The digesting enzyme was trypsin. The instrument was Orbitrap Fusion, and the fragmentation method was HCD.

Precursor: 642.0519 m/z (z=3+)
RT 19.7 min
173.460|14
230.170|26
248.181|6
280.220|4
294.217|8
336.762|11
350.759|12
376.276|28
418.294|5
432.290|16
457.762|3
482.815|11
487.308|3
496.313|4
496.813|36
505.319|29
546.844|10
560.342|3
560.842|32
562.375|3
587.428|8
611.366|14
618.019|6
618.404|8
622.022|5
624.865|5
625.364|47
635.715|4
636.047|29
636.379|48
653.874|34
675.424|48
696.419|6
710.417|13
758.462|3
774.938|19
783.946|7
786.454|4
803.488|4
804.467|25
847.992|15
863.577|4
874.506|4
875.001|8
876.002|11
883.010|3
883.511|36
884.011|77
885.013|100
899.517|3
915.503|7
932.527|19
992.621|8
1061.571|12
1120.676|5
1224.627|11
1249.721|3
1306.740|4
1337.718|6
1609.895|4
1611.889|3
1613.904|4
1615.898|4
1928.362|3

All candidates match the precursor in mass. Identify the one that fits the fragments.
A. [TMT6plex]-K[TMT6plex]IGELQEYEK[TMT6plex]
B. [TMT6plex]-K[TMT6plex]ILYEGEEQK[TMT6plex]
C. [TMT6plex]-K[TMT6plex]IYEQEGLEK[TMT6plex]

Option C: [TMT6plex]-K[TMT6plex]IYEQEGLEK[TMT6plex]. Matched b and y fragment ions: 9 for A, 7 for B and 24 for C.

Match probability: 99%
Matched peaks: {"675.424": "y4", "636.379": "parent-17^3", "625.364": "b6^2", "496.813": "b4^2", "653.874": "b7^2", "560.842": "b5^2", "636.047": "parent-18^3", "505.319": "y2", "376.276": "y1", "230.170": "whole tag", "804.467": "y5", "774.938": "b9^2", "932.527": "y6", "432.290": "b3^2", "710.417": "b8^2", "350.759": "b2^2", "1061.571": "y7", "1224.627": "y8", "992.621": "b4", "587.428": "b1", "618.404": "y3", "294.217": "b1^2", "915.503": "y6-17", "1337.718": "y9", "1120.676": "b5", "786.454": "y5-18", "863.577": "b3", "1306.740": "b7", "487.308": "y2-18", "457.762": "y6-18^2", "1249.721": "b6"}